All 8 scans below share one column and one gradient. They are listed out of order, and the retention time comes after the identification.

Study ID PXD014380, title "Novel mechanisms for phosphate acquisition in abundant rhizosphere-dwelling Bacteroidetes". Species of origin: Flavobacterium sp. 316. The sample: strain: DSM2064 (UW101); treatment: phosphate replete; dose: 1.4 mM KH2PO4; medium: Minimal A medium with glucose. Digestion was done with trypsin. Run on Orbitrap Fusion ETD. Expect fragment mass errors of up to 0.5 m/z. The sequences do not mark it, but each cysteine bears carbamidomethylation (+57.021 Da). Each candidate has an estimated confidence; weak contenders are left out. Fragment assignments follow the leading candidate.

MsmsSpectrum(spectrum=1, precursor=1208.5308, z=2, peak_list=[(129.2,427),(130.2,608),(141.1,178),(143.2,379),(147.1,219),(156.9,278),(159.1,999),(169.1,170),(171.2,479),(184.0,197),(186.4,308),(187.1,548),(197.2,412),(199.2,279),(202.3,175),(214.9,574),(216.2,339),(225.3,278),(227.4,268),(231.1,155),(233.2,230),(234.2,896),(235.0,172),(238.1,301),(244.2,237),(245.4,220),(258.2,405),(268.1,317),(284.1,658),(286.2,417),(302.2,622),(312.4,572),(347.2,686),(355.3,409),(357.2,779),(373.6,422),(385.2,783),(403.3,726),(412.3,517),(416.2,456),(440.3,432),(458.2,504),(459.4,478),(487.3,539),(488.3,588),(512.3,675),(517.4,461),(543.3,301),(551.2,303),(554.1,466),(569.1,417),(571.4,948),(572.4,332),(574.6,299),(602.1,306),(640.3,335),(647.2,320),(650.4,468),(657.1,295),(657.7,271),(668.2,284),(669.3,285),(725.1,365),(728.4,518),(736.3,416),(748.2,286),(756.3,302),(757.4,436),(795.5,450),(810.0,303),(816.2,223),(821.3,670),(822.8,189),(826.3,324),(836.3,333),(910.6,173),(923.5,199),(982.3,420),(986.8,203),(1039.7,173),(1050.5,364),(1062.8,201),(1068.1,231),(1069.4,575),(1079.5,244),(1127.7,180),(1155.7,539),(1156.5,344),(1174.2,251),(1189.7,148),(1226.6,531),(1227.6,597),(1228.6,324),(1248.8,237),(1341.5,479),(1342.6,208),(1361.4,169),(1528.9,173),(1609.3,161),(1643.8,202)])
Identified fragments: y1 = 147.1 | y2 = 234.2 | y3 = 347.2 | y6 = 650.4 | y11 = 1155.7 | y12 = 1226.6 | y13 = 1341.5 | b2 = 171.2 | b3 = 302.2 | b4 = 403.3 | a2 = 143.2 | y8 or y15++ = 821.3 | imm. W = 159.1 | y11 isotope = 1156.5 | y13 isotope = 1342.6
Proposed peptide: GLMTWSVNWDASSCGNSSELSK 99%
Retention time: 50.9 min

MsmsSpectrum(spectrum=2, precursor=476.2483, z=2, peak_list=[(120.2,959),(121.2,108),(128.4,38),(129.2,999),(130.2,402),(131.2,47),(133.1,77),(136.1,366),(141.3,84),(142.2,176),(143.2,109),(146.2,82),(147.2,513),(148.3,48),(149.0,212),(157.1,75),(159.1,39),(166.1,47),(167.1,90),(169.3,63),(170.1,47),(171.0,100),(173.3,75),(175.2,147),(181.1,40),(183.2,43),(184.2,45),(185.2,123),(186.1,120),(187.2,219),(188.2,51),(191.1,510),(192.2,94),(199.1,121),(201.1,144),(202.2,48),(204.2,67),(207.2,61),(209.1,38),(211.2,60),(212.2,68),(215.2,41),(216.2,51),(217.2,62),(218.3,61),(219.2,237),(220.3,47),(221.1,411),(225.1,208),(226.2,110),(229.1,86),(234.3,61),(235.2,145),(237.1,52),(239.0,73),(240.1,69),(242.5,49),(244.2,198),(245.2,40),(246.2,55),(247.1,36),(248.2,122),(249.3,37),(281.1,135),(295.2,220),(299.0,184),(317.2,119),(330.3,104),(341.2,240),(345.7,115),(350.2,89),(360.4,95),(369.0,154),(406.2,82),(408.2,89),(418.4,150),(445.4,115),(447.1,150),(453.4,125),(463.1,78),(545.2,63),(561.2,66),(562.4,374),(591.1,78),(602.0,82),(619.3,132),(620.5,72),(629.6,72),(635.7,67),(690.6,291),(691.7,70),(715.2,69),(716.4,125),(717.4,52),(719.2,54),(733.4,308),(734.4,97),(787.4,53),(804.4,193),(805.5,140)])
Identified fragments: y1 = 147.2 | y3 = 317.2 | y4 = 418.4 | y6 = 619.3 | y7 = 733.4 | y8 = 804.4 | b2 = 219.2 | y1-H2O = 129.2 | y7-NH3 = 716.4 | b2-H2O = 201.1 | a2 = 191.1 | y7-NH3 isotope = 717.4 | y7 isotope = 734.4
Proposed peptide: FANNSTGIK 98%
Retention time: 28.9 min

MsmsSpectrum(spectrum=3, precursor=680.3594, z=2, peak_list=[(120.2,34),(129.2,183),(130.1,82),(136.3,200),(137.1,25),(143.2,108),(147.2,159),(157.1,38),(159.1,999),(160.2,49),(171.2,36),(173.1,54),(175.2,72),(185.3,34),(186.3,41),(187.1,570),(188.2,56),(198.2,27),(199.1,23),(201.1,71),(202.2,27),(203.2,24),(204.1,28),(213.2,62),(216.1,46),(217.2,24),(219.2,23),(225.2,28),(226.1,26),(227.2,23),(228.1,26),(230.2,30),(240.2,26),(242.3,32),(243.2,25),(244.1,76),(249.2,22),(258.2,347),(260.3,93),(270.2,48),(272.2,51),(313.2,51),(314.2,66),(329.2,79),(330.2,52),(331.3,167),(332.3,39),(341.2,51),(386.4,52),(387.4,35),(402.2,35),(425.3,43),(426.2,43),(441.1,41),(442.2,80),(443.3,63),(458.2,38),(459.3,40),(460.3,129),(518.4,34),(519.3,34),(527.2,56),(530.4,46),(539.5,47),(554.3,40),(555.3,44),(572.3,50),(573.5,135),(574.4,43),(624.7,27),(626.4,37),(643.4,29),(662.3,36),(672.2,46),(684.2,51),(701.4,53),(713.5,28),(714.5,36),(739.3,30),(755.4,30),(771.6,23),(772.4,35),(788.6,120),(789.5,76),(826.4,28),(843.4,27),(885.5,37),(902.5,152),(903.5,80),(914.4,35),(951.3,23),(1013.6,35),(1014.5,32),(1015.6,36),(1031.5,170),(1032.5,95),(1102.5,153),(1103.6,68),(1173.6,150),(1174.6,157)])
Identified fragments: y1 = 147.2 | y2 = 260.3 | y3 = 331.3 | y4 = 460.3 | y5 = 573.5 | y6 = 701.4 | y7 = 788.6 | y8 = 902.5 | y9 = 1031.5 | y10 = 1102.5 | y11 = 1173.6 | b2 = 187.1 | b3 = 258.2 | b4 = 329.2 | b5 = 458.2 | b6 = 572.3 | y1-H2O = 129.2 | y3-H2O = 313.2 | y3-NH3 = 314.2 | y8-NH3 = 885.5 | y9-H2O = 1013.6 | b3-H2O = 240.2 | b6-H2O = 554.3 | a2 = 159.1 | a3 = 230.2 | y5 isotope = 574.4 | y7 isotope = 789.5 | y8 isotope = 903.5 | y9 isotope = 1032.5 | y10 isotope = 1103.6
Proposed peptide: SVAAENSQIEALK 99%
Retention time: 36.4 min

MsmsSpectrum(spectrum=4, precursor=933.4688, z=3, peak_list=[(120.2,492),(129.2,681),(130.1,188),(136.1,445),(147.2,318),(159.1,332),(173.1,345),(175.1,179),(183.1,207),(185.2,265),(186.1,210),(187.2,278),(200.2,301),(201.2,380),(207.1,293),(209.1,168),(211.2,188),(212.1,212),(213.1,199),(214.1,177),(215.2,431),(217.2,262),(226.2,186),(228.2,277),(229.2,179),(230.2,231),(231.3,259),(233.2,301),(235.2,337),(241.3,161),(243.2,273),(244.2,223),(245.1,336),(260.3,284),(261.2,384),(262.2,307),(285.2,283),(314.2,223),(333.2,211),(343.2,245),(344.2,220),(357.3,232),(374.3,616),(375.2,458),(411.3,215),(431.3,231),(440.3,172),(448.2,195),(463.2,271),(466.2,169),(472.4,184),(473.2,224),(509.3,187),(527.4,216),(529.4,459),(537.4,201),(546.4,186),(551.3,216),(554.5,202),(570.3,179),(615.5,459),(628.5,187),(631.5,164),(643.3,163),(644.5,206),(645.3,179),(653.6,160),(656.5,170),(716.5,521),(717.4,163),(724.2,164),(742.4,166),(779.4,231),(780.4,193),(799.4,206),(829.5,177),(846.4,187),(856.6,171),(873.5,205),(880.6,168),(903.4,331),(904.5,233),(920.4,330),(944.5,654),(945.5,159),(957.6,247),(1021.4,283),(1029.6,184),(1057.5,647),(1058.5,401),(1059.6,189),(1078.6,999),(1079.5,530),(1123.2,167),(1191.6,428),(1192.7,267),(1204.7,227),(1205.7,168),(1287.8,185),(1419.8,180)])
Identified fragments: y1 = 147.2 | y2 = 260.3 | y3 = 374.3 | y6 = 615.5 | y7 = 716.5 | y9 = 920.4 | b4 = 463.2 | b8 = 873.5 | b9 = 944.5 | b10 = 1057.5 | b10++ = 529.4 | b11 = 1204.7 | b12++ = 653.6 | y1-H2O = 129.2 | y2-NH3 = 243.2 | y3-NH3 = 357.3 | y8-NH3 = 846.4 | b2-H2O = 211.2 | b16-H2O++ = 880.6 | a2 = 201.2 | a10 = 1029.6 | imm. F = 120.2 | y7 isotope = 717.4 | b9 isotope = 945.5 | b10 isotope = 1058.5 | b11 isotope = 1205.7
Proposed peptide: DIPHPAIEALFTVDEETGM(+15.99)TGALNLK 99%
Retention time: 54.0 min

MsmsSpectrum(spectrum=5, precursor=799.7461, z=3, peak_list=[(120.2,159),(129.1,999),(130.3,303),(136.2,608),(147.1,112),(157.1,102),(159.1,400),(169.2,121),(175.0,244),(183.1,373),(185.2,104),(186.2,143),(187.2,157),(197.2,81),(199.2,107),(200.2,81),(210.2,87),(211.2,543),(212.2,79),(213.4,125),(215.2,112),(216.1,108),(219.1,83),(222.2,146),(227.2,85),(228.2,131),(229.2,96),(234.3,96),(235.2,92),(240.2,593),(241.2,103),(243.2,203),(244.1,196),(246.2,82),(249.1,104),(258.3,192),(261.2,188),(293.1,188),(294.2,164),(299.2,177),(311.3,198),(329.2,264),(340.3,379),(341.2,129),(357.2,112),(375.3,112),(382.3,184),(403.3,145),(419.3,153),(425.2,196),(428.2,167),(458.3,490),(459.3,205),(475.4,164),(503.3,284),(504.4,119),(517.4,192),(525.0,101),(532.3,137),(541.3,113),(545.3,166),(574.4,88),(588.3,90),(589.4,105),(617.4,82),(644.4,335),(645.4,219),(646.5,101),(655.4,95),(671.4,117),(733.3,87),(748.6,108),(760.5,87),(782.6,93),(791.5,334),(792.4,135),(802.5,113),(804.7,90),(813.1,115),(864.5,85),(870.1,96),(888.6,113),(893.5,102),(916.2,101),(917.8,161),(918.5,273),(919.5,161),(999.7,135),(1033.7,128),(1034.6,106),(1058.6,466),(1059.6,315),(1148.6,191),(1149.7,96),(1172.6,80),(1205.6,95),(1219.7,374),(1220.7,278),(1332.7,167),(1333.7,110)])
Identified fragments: y1 = 175.0 | y4 = 458.3 | y5 = 644.4 | y6 = 791.5 | y8 = 1033.7 | y8++ = 517.4 | y9 = 1148.6 | y10 = 1219.7 | y11 = 1332.7 | y12++ = 748.6 | y13++ = 813.1 | y16++ = 999.7 | b2 = 258.3 | b3 = 329.2 | b2-H2O = 240.2 | b3-H2O = 311.3 | b4-H2O = 382.3 | b5-H2O = 545.3 | imm. F = 120.2 | imm. Y = 136.2 | imm. W = 159.1 | y4 isotope = 459.3 | y6 isotope = 792.4 | y8 isotope = 1034.6 | y9 isotope = 1149.7 | y10 isotope = 1220.7 | y11 isotope = 1333.7
Proposed peptide: EKAAYPLEYIADNKFWPSVR 99%
Retention time: 49.4 min

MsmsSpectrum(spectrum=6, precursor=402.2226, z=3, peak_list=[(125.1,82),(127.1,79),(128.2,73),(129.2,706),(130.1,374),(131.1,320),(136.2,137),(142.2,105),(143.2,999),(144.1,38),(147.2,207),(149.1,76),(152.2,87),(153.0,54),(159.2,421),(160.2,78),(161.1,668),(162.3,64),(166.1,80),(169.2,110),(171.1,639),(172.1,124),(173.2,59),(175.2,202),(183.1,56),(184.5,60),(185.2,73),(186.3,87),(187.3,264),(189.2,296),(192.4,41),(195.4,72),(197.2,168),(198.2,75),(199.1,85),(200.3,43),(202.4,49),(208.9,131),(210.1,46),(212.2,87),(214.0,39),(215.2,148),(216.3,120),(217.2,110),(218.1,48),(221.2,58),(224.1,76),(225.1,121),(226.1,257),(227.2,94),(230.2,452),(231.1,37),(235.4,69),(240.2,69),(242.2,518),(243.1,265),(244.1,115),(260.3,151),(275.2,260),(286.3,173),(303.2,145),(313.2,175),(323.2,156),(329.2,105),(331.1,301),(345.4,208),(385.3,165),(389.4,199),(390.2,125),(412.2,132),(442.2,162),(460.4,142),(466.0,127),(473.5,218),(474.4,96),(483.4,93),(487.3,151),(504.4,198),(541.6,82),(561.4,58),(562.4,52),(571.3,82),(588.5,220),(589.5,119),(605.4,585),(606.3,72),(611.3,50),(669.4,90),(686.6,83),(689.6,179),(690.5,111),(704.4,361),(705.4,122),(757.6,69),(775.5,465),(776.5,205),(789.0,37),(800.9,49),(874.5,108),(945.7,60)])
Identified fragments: y1 = 147.2 | y2 = 275.2 | y3 = 389.4 | y3++ = 195.4 | y4 = 504.4 | y5 = 605.4 | y6 = 704.4 | y7 = 775.5 | y8 = 874.5 | y9 = 945.7 | y9++ = 473.5 | b2 = 189.2 | b3 = 260.3 | b4 = 331.1 | b10++ = 466.0 | y1-H2O = 129.2 | y4-NH3 = 487.3 | b2-H2O = 171.1 | b4-H2O = 313.2 | b5-H2O = 412.2 | a2 = 161.1 | b6-H2O++ or b3-H2O = 242.2 | y5++ or a4 = 303.2 | y5 isotope = 606.3 | y6 isotope = 705.4 | y7 isotope = 776.5
Proposed peptide: TSAAVAVTDNKK 99%
Retention time: 26.0 min

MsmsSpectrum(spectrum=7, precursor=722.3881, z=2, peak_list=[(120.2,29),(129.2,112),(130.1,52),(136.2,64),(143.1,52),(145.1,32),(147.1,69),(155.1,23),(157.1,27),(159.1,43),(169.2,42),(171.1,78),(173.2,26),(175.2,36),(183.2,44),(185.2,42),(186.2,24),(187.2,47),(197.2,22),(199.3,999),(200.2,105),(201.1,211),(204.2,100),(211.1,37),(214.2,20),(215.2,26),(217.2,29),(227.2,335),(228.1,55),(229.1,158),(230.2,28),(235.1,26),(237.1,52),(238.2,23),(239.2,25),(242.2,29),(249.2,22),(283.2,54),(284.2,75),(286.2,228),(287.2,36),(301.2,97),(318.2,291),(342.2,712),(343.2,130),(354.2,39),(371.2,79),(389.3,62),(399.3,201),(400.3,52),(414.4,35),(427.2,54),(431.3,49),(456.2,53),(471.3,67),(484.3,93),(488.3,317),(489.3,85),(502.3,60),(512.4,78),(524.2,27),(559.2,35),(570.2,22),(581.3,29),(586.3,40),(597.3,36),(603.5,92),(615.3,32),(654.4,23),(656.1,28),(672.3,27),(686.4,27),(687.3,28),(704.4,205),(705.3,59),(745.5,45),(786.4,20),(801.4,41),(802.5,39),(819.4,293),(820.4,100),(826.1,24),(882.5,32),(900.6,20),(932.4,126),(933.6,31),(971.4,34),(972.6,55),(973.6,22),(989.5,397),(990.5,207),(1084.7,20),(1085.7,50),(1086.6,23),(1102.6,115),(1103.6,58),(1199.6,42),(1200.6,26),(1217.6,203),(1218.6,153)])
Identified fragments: y1 = 147.1 | y2 = 204.2 | y3 = 318.2 | y4 = 431.3 | y5 = 488.3 | y6 = 603.5 | y7 = 704.4 | y8 = 819.4 | y9 = 932.4 | y10 = 989.5 | y11 = 1102.6 | y12 = 1217.6 | b2 = 227.2 | b3 = 342.2 | b5 = 512.4 | y2-NH3 = 187.2 | y3-NH3 = 301.2 | y5-NH3 = 471.3 | y6-NH3 = 586.3 | y7-H2O = 686.4 | y7-NH3 = 687.3 | y8-H2O = 801.4 | y10-H2O = 971.4 | y10-NH3 = 972.6 | y11-H2O = 1084.7 | y12-H2O = 1199.6 | a2 = 199.3 | a4 = 427.2 | a5 = 484.3 | a6 = 597.3 | y5 isotope = 489.3 | y7 isotope = 705.3 | y8 isotope = 820.4 | y9 isotope = 933.6 | y10-NH3 isotope = 973.6 | y10 isotope = 990.5 | y11 isotope = 1103.6 | y12 isotope = 1218.6
Proposed peptide: LIDLGIDTDGLNGK 99%
Retention time: 48.1 min

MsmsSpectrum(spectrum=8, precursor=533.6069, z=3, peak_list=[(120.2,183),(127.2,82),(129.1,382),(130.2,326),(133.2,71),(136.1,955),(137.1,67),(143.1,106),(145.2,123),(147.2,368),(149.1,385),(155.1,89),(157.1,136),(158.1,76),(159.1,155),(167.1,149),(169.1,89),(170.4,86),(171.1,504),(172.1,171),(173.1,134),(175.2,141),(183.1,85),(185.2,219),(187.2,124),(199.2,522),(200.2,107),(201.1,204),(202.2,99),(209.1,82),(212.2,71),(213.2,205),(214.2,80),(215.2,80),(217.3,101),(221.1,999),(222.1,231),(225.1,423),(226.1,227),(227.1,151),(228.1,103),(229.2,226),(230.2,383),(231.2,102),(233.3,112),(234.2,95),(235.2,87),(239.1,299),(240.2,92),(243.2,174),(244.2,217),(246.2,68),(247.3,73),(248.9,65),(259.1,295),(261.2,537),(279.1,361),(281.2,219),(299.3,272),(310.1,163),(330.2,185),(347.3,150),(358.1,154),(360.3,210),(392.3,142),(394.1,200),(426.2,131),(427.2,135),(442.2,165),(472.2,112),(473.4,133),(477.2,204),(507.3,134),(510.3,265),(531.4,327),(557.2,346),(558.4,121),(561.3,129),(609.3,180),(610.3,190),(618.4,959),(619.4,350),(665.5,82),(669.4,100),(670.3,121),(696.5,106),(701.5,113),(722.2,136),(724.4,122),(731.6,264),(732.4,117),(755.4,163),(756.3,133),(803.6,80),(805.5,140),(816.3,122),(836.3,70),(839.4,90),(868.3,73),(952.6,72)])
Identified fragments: y1 = 147.2 | y2 = 261.2 | y3 = 360.3 | y5 = 531.4 | y6 = 618.4 | b2 = 199.2 | b6 = 755.4 | b7 = 868.3 | y1-H2O = 129.1 | y2-H2O = 243.2 | y2-NH3 = 244.2 | a2 = 171.1 | imm. Y = 136.1
Proposed peptide: VVYDYDLISGNVNK 99%
Retention time: 44.3 min